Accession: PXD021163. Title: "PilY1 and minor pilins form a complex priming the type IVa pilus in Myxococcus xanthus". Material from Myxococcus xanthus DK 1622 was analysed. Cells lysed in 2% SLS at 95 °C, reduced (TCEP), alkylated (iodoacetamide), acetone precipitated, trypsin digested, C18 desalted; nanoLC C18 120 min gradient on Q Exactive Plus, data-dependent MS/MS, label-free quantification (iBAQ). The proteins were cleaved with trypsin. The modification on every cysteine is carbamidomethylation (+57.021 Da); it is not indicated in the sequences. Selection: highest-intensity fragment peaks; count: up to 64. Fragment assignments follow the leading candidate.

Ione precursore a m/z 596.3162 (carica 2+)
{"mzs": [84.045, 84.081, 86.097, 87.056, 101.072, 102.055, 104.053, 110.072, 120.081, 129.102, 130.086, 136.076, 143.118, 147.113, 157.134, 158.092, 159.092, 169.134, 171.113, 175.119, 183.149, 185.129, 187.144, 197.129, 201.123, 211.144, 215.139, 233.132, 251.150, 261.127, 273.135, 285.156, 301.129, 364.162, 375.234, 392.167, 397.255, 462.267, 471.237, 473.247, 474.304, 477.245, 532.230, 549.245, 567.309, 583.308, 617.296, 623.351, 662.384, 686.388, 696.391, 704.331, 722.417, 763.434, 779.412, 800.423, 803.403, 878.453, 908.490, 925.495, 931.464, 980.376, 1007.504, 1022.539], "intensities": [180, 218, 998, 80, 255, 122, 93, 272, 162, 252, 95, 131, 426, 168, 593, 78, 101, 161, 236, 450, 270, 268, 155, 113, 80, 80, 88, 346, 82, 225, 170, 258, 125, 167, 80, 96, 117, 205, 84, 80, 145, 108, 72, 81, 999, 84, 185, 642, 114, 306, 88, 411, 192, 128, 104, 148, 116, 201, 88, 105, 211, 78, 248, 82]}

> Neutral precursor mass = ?
That works out to 1190.618 Da: (m/z − 1.00728) × 2.

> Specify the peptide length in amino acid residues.
Length: 11 residues.

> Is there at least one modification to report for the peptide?
No modification to report.

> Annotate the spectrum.
y1 +R 175.119, y3 +LS 375.234, y4 +S 462.267, y6 +SI 662.384, y7 +T 763.434, y8 +D 878.453, y9 +E 1007.504, b2 +AL 185.129, y1-NH3 158.092, a2 157.134, imm. E-H2O 84.045, imm. L/I 86.097, imm. E 102.055

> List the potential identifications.
ALEDTSISLSR - 99%